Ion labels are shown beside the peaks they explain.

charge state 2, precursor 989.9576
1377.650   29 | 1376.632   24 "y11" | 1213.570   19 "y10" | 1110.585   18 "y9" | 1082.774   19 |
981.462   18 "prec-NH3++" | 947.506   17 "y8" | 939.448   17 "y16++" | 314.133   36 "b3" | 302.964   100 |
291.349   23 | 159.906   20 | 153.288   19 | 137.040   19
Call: TPDTSTYCYETAEKITR
Reliability: fairly high
Competing matches: n/a
Modified residues: none; Calculated mass: 1977.8990 Da; Intensity explained: 39%; Bond coverage: 6 of 16; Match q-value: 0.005; Protein: Microtubule-associated protein 1B (MAP1B, P46821); Organism: Homo sapiens; Order taken from the database: P2-D3, T4-T6, E10-R17

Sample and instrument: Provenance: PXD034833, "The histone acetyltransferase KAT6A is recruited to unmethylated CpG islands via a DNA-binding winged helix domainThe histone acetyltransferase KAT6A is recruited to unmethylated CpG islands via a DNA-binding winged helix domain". Species of origin: Homo sapiens. Sample conditions: strain: HEK293; material: cells; extract: FLAG immunoprecipitation. Proteins were digested with trypsin. Run on Q Exactive HF, fragmented with HCD.